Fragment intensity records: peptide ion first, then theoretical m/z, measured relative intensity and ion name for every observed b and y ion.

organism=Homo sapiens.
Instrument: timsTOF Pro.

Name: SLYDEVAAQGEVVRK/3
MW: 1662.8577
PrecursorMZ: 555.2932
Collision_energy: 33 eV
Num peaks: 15
402.282 399 y3
408.240 489 y7++
479.277 531 y9++
501.351 468 y4
528.812 558 y10++
593.333 574 y11++
608.256 287 b5
630.393 271 y5
650.846 181 y12++
687.415 845 y6
732.378 117 y13++
815.473 409 y7
886.510 351 y8
957.548 999 y9
1056.616 377 y10

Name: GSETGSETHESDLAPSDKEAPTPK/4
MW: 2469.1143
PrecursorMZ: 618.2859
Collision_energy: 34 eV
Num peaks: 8
244.166 999 y2
375.151 423 b4
442.266 980 y4
513.303 817 y5
535.280 106 y10++
861.421 298 y16++
911.945 547 y17++
1069.552 557 y10

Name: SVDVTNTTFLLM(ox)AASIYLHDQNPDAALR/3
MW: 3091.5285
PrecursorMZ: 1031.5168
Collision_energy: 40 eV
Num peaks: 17
302.135 723 b3
401.203 999 b4
502.251 572 b5
568.776 785 y10++
616.294 62 b6
717.341 344 b7
806.908 489 y14++
818.389 944 b8
842.426 648 y15++
877.945 538 y16++
965.457 62 b9
1064.546 503 y19++
1138.081 441 y20++
1188.604 434 y21++
1296.150 434 y23++
1346.674 462 y24++
1396.208 372 y25++

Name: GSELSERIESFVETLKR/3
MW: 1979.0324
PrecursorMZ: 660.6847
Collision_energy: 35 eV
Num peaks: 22
274.103 886 b3
323.698 865 y5++
387.187 401 b4
416.298 753 y3
446.766 668 y7++
517.346 506 y4
544.765 570 b10++
618.299 542 b11++
646.388 626 y5
689.396 232 y11++
745.457 725 y6
753.917 640 y12++
759.363 63 b7
797.433 556 y13++
853.975 999 y14++
872.447 345 b8
892.525 345 y7
918.497 739 y15++
979.557 289 y8
1001.490 359 b9
1088.522 204 b10
1235.590 380 b11

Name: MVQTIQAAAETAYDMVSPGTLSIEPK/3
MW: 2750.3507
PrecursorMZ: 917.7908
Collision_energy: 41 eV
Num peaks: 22
231.116 999 b2
359.175 553 b3
460.222 553 b4
471.269 991 y9++
486.292 469 y4
514.785 931 y10++
573.307 144 b5
573.324 719 y5
686.408 159 y6
701.365 628 b6
772.402 76 b7
843.439 310 b8
844.477 379 y8
914.476 431 b9
919.448 726 y17++
941.530 908 y9
1028.562 583 y10
1043.519 484 b10
1127.631 492 y11
1146.575 166 y22++
1373.698 530 y13
1536.761 371 y14